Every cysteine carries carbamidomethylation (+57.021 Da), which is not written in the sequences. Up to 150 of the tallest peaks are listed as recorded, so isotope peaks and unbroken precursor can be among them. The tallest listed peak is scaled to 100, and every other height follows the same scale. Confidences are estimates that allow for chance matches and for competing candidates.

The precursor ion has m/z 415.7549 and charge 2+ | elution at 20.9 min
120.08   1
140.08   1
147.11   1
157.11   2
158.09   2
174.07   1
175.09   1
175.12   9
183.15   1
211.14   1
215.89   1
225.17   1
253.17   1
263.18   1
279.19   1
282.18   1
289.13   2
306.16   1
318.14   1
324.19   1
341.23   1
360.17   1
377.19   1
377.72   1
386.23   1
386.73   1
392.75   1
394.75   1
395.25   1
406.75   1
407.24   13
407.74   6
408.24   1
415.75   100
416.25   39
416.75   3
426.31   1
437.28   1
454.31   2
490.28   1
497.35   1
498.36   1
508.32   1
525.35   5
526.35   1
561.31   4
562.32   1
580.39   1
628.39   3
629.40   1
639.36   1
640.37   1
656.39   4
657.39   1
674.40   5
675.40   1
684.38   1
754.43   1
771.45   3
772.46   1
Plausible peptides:
1. RLALAMR	very strong
PTMs: none
Molecular formula: C35H67N13O8S
Precursor error: -0.5 ppm
Matched intensity: 93%
Cleavages seen: 6 of 6
Precursor neutral mass: 829.495 Da
Peaks accounted for: 157.11 (y1-H2O), 158.09 (y1-NH3), 175.12 (y1), 253.17 (b2-NH3), 263.18 (b5 2+), 289.13 (y2-NH3), 306.16 (y2), 341.23 (b3), 360.17 (y3-NH3), 377.19 (y3), 406.75 (prec-H2O 2+), 407.24 (prec-NH3 2+), 407.74 (prec-NH3 2+ 13C), 408.24 (prec-NH3 2+ 13C2), 415.75 (prec 2+), 416.25 (prec 2+ 13C), 416.75 (prec 2+ 13C2), 426.31 (a4), 437.28 (b4-NH3), 454.31 (b4), 490.28 (y4), 497.35 (a5), 498.36 (a5 13C), 508.32 (b5-NH3), 525.35 (b5), 526.35 (b5 13C), 561.31 (y5), 562.32 (y5 13C), 628.39 (a6), 629.40 (a6 13C), 639.36 (b6-NH3), 656.39 (b6), 657.39 (b6 13C), 674.40 (y6), 675.40 (y6 13C)

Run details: Enzyme used for proteolysis: trypsin. The mass spectrometer used was Orbitrap Exploris 480, with HCD as the fragmentation method.